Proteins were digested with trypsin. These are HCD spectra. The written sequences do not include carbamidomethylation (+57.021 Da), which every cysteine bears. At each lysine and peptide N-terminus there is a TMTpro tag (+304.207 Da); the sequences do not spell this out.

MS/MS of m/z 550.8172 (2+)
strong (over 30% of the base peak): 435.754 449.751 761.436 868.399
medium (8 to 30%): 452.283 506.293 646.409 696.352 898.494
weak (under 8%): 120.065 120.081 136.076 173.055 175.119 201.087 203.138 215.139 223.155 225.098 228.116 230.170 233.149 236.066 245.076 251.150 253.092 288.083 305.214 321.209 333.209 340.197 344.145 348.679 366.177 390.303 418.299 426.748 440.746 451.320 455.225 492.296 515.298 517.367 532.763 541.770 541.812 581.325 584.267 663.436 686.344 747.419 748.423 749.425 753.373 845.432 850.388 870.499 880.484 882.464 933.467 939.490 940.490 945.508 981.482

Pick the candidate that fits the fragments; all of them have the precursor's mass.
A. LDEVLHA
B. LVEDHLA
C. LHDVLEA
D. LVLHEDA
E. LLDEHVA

Choice B, LVEDHLA.

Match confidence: near certain, 98%
Peaks accounted for: 761.436 = b4 | 449.751 = b5^2+ | 646.409 = b3 | 506.293 = b6^2+ | 898.494 = b5 | 418.299 = b1 | 517.367 = b2 | 340.197 = y3 | 541.812 = precursor-18^2+ | 251.150 = internal-HL | 225.098 = internal-DH-28 | 253.092 = internal-DH | 203.138 = y2 | 440.746 = b5-18^2+ | 305.214 = cleaved tag | 880.484 = b5-18 | 245.076 = internal-ED | 455.225 = y4 | 870.499 = a5 | 223.155 = internal-HL-28 | 366.177 = internal-DHL | 390.303 = a1 | 584.267 = y5 | 344.145 = internal-VED | 228.116 = y4^2+